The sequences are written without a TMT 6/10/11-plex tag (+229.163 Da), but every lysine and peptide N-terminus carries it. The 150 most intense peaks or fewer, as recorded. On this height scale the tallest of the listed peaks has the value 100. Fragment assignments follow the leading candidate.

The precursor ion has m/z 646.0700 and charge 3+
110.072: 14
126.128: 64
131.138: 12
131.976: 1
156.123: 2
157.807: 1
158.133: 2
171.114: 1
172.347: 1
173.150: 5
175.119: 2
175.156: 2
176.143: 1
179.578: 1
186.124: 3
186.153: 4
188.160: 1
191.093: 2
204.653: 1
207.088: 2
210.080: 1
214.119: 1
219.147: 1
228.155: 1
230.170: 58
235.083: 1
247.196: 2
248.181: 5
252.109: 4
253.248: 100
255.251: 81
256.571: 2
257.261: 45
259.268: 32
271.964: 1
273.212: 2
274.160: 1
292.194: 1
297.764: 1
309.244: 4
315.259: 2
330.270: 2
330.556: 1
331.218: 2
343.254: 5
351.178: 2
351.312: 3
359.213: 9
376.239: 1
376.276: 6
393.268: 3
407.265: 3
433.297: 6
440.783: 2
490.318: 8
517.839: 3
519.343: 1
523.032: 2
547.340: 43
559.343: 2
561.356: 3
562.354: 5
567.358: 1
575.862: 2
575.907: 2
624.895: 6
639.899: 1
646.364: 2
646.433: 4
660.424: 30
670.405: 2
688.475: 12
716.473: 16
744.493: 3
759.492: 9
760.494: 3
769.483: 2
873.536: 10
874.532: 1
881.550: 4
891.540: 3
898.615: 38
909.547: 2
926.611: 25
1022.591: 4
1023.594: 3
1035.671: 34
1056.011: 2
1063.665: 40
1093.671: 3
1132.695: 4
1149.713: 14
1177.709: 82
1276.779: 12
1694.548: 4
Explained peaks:
110.072  imm. H
126.128  tag reporter
131.138  tag reporter
230.170  whole tag
331.218  a1
351.178  internal HNV
359.213  b1
376.276  y1
407.265  b3 2+
433.297  y2
490.318  y3
547.340  y4
660.424  y5
688.475  a2
716.473  b2
759.492  y6
760.494  y6 isotope
873.536  y7
874.532  y7 isotope
898.615  a4
926.611  b4
1035.671  a5
1063.665  b5
1149.713  a6
1177.709  b6
1276.779  b7
Match: EKPLHNVLGGGK
Reliability: high
PTMs: only the fixed ones | Calculated mass: 1935.1874 Da | Matched intensity: 58% | Backbone bonds with an ion: 11 of 11 | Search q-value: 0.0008 | Source protein: Reticulon-like protein (KIW84_070796, A0A9D4VHQ6) | Protein positions: 60-71 | Precursor neutral mass: 1935.188 Da | Residues the ladder does not order: none

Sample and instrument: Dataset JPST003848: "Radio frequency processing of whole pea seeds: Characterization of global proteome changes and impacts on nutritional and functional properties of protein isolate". Sample source (organism): Lathyrus oleraceus subsp. oleraceus. Sample details: material: seed protein isolate. Cleavage enzyme: trypsin. The data come from Q Exactive.